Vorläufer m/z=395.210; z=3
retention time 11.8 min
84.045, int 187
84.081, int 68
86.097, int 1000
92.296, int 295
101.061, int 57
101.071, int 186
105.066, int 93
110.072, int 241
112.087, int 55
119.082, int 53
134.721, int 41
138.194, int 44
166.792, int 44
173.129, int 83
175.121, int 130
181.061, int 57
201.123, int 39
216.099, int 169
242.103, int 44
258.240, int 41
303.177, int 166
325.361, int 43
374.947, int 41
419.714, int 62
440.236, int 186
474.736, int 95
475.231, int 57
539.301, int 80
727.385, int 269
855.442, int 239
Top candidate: LSQQSTVHQR
Confidence: 99%
Modified residues: none
Formula: C48H82N18O17
Matched intensity: 74%
Cleavages seen: 7 of 9
Observed mass: 1182.608 Da
Marked peaks:
- imm Q-NH3, 84.045
- imm L/I, 86.097
- imm Q, 101.071
- imm H, 110.072
- imm R-NH3, 112.087
- a2, 173.129
- y1, 175.121
- b2, 201.123
- SQ internal, 216.099
- y2, 303.177
- y7-NH3 2+, 419.714
- y3, 440.236
- y4, 539.301
- y6, 727.385
- y7, 855.442

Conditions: The digest was prepared with trypsin. Fragmentation by HCD.